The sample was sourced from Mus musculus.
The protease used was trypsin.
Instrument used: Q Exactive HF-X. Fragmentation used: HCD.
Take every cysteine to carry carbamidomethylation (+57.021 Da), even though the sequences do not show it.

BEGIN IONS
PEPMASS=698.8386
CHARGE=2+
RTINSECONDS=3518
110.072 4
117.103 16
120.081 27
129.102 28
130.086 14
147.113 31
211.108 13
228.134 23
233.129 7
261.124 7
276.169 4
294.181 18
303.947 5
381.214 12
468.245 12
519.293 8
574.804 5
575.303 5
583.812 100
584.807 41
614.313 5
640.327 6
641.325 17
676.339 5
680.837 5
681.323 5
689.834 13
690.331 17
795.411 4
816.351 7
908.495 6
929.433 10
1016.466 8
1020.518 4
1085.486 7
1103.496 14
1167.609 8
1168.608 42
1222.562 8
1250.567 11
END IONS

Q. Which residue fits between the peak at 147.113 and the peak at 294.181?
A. Observed difference: 147.068. Matching residue: phenylalanine (F). Residue mass: 147.068.

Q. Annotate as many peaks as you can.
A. 120.081 -> Imm-F; 129.102 -> y1-H2O+; 130.086 -> y1-NH3+; 147.113 -> y1+; 276.169 -> y2-H2O+; 294.181 -> y2+; 381.214 -> y3+; 468.245 -> y4+; 519.293 -> y9++; 574.804 -> y10-H2O++; 575.303 -> y10-NH3++; 583.812 -> y10++; 641.325 -> y11++; 689.834 -> precursor-H2O++; 690.331 -> precursor-NH3++; 816.351 -> b7+; 929.433 -> b8+; 1016.466 -> b9+; 1085.486 -> b10-H2O+; 1103.496 -> b10+; 1250.567 -> b11+

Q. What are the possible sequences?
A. DDERVNSLSSFK - confident, 99%

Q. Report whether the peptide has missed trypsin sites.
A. Yes: after R4 (1 in all).